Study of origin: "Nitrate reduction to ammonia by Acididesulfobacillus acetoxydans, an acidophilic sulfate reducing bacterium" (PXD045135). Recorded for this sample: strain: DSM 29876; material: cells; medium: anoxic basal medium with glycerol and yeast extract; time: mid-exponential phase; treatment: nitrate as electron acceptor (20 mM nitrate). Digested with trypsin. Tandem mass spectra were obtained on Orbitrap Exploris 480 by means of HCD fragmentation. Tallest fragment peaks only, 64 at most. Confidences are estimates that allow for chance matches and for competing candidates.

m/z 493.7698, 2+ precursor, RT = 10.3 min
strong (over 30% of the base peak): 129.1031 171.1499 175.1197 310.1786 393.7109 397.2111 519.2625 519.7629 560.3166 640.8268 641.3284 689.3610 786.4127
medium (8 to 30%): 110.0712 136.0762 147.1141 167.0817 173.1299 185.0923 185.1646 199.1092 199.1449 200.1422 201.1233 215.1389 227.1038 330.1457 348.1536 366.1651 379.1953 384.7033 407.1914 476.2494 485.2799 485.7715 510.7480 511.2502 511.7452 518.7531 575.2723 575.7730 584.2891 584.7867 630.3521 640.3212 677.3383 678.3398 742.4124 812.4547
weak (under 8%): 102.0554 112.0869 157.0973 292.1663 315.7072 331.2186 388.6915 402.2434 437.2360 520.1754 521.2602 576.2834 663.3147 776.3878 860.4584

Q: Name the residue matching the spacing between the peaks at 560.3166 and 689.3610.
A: Observed difference: 129.0444. Matching residue: glutamate (E). Residue mass: 129.0426.

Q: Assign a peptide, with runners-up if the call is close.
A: LSPEGTINR
Probability: 99%
Next best: n/a

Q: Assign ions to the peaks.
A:
393.7109  y7++
560.3166  y5
689.3610  y6
175.1197  y1
786.4127  y7
485.2799  y4-H2O
173.1299  a2
384.7033  y7-H2O++
201.1233  b2
112.0869  Imm-R-NH3
102.0554  Imm-E
402.2434  y3

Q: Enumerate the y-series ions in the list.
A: y1, y3, y5, y6 and y7.

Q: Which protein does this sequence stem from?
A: DegT/DnrJ/EryC1/StrS aminotransferase family (DEACI_2050, A0A8S0W5I8), residues 155 to 163.

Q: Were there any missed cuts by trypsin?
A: No site was missed.